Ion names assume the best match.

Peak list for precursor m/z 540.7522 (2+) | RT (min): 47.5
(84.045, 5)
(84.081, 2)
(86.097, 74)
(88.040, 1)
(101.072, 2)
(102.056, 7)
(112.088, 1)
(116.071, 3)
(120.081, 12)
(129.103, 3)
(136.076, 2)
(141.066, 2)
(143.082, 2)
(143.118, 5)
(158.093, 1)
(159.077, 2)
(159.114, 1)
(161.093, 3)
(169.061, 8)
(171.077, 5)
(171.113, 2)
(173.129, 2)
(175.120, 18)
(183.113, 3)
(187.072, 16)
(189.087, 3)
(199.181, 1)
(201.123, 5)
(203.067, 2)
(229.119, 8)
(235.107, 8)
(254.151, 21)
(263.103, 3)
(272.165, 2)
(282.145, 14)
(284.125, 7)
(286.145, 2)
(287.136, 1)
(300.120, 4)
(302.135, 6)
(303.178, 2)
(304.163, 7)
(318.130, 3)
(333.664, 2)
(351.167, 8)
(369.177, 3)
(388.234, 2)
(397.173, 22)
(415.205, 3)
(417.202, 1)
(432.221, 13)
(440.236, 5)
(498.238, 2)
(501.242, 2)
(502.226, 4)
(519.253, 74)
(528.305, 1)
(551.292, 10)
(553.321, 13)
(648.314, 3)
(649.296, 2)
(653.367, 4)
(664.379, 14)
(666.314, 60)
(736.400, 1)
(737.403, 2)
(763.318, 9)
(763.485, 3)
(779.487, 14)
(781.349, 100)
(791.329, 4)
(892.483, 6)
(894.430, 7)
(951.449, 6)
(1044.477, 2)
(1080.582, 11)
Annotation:
  175.120 y1
  304.163 y2
  432.221 y3
  519.253 y4
  666.314 y5
  333.664 y5²⁺
  781.349 y6
  894.430 y7
  951.449 y8
  187.072 b2
  158.093 y1-NH3
  287.136 y2-NH3
  501.242 y4-H2O
  502.226 y4-NH3
  648.314 y5-H2O
  649.296 y5-NH3
  169.061 b2-H2O
  282.145 b3-H2O
  397.173 b4-H2O
  102.056 a1
  159.077 a2
  143.118 GI-CO internal
  171.113 GI internal
  201.123 ID-CO internal
  229.119 ID internal
  235.107 FS internal
  263.103 DF internal
  84.045 E-H2O immonium
  86.097 L/I immonium
  88.040 D immonium
  101.072 Q immonium
  112.088 R-NH3 immonium
  120.081 F immonium
Candidate sequences:
1. EGIDFSQER, confident
Molecular formula: C45H69N13O18 | Calculated mass: 1079.4884 Da | Precursor error: +1.4 ppm | Explained intensity: 71% | Backbone bonds with an ion: 8 of 8 | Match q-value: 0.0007 | Source protein: Ankyrin repeat and SAM domain-containing protein 1A (ANKS1A, Q92625) | Location: 680-688 | Organism: Homo sapiens

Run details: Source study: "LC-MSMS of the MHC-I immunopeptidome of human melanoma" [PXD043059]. This sample is of Homo sapiens origin. Data were acquired on peptides that had not been treated with a protease. MS used: orbitrap.